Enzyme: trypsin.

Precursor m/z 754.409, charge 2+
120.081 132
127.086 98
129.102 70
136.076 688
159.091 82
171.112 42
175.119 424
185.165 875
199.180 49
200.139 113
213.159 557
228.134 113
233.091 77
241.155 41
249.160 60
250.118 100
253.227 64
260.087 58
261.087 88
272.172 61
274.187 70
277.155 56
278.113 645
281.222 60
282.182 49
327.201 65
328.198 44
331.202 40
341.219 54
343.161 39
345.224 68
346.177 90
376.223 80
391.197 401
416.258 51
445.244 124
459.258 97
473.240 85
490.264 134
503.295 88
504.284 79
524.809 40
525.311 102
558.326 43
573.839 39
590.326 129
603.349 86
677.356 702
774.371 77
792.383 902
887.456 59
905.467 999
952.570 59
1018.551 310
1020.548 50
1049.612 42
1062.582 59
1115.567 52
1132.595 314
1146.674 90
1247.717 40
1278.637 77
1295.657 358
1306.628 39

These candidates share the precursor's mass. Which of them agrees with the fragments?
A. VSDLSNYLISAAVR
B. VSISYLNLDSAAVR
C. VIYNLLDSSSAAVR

Option: C; peptide: VIYNLLDSSSAAVR.

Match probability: 0.99
Explained peaks: 136.08 = immonium Y | 171.11 = internal-AV | 175.12 = y1 | 185.17 = a2 | 200.14 = internal-NL-CO | 213.16 = b2 | 228.13 = internal-NL | 249.16 = internal-IY-CO | 250.12 = internal-YN-CO | 274.19 = y2 | 277.16 = internal-IY | 278.11 = internal-YN | 328.20 = y3-NH3 | 341.22 = internal-NLL | 345.22 = y3 | 376.22 = b3 | 391.20 = internal-IYN | 416.26 = y4 | 473.24 = b4-NH3 | 490.26 = b4 | 503.30 = y5 | 504.28 = internal-IYNL | 590.33 = y6 | 603.35 = b5 | 677.36 = y7 | 774.37 = y8-H2O | 792.38 = y8 | 887.46 = y9-H2O | 905.47 = y9 | 1018.55 = y10 | 1115.57 = y11-NH3 | 1132.60 = y11 | 1278.64 = y12-NH3 | 1295.66 = y12